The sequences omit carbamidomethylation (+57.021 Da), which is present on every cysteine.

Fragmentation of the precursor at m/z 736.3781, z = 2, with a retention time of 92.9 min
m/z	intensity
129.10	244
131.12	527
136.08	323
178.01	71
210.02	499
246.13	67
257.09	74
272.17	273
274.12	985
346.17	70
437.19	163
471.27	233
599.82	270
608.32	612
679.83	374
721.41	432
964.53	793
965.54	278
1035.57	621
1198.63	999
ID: LCYAGSVLHAQPR, 99%
Mods: only the fixed ones | Monoisotopic mass: 1470.7402 Da | Explained intensity: 78% | Backbone bonds with an ion: 8 of 12 | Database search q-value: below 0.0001 | Source protein: ATP phosphoribosyltransferase regulatory subunit (hisZ, Q88DD7) | Organism: Pseudomonas putida | Observed mass: 1470.742 Da
Labelled peaks: 272.17 y2; 471.27 y4; 608.32 y5; 721.41 y6; 964.53 y9; 1035.57 y10; 1198.63 y11; 599.82 y11++; 679.83 y12++; 274.12 b2; 437.19 b3; 246.13 a2; 136.08 Imm-Y

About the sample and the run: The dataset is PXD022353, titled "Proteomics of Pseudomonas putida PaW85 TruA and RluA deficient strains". Derived from Pseudomonas putida KT2440. Conditions of this sample: strain: PaW85 (KT2440 isogenic); material: whole cells; genotype: truA deletion; medium: M9 glucose + casamino acids; time: mid-log phase. For digestion, trypsin was used. These spectra were measured on LTQ Orbitrap XL.